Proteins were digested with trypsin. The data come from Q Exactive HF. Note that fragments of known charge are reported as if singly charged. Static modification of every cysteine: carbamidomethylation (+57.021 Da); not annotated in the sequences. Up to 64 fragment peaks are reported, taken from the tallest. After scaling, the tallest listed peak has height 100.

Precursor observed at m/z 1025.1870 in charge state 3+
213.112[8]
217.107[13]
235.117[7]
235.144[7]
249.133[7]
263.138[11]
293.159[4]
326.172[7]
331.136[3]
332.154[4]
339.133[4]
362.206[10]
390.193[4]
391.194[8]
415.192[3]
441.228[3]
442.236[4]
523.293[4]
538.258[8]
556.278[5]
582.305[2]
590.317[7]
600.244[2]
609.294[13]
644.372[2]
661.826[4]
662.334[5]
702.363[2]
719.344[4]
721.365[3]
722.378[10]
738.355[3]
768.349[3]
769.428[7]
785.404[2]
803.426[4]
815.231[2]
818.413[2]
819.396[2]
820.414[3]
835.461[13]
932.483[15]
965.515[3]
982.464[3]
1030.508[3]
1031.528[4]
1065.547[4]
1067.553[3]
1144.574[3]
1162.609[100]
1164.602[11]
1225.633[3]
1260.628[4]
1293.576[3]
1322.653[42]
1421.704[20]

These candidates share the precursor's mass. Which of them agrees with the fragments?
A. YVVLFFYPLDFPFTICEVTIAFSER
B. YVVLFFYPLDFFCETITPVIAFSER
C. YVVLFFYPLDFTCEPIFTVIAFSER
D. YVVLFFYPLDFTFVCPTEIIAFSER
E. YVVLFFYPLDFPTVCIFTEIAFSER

D
Matched b and y fragment ions: 8 for A, 8 for B, 8 for C, 14 for D and 8 for E.

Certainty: 99%
Explained peaks:
ion	m/z
y3 +SER	391.194
y4 +F	538.258
y5 +A	609.294
y6 +I	722.378
y7 +I	835.461
y9 +TE	1065.547
y10 +P	1162.609
y11 +C	1322.653
y11++	661.826
y12 +V	1421.704
b2 +YV	263.138
b3 +V	362.206
b6 +LFF	769.428
b7 +Y	932.483
y12-H2O++	702.363
a2	235.144
PLD internal	326.172